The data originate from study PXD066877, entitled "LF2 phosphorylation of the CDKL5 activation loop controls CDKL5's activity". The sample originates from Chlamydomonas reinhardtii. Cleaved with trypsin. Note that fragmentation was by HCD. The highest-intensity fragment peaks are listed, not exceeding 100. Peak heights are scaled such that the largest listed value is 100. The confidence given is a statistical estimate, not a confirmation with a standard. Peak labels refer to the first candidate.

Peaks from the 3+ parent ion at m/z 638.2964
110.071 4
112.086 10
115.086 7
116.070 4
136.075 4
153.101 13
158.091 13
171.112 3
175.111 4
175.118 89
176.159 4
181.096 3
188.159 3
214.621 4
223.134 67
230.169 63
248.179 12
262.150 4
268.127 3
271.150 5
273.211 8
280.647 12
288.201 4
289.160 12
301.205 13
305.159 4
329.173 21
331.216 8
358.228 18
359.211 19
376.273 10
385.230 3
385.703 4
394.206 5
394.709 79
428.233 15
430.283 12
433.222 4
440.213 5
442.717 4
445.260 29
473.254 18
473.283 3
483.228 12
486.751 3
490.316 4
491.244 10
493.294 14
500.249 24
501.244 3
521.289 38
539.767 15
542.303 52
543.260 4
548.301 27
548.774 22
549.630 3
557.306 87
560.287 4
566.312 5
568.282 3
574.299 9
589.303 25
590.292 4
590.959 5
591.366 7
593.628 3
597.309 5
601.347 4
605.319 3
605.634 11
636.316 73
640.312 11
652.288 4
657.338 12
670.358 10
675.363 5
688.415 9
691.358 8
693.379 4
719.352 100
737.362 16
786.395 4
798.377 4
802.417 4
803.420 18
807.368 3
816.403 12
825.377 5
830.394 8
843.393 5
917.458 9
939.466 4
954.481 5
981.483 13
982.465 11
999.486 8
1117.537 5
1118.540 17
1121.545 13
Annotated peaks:
* 175.118 = y1 +R
* 331.216 = y2 +R
* 445.260 = y4 +GG
* 223.134 = y4^2
* 560.287 = y5 +D
* 280.647 = y5^2
* 657.338 = y6 +P
* 329.173 = y6^2
* 999.486 = y10
* 500.249 = y10^2
* 548.774 = y11^2 +P
* 301.205 = b1 +[+229.1629]-A
* 358.228 = b2 +G
* 521.289 = b3 +Y
* 636.316 = b4 +D
* 158.091 = y1-NH3
* 428.233 = y4-NH3
* 214.621 = y4-NH3^2
* 543.260 = y5-NH3
* 640.312 = y6-NH3
* 798.377 = y8-NH3
* 442.717 = y9-H2O^2
* 981.483 = y10-H2O
* 982.465 = y10-NH3
* 491.244 = y10-H2O^2
* 539.767 = y11-H2O^2
* 590.292 = y12-H3PO4^2
* 719.352 = b5-H3PO4
* 816.403 = b6-H3PO4
* 273.211 = a1
* 493.294 = a3
* 605.634 = p-H3PO4^3
* 271.150 = internal GGR
* 440.213 = internal PPSGT
* 483.228 = internal PDGGR
* 112.086 = R-NH3 immonium
* 136.075 = Y immonium
* 230.169 = cleaved tag
Putative IDs:
* [+229.1629]-AGYDT[+79.9663]PPSGTPDGGRR (uncertain)
* [+229.1629]-AGYDTPPS[+79.9663]GTPDGGRR (outside chance)
* [+229.1629]-AGYDTPPSGT[+79.9663]PDGGRR (outside chance)
The doubt is over which residue is modified.
Protein match: CCDC113/CCDC96 coiled-coil domain-containing protein (CHLRE_03g160050v5, A0A2K3DWC0); Protein positions: 42-57; Protein's organism: Chlamydomonas reinhardtii; Neutral mass: 1911.867 Da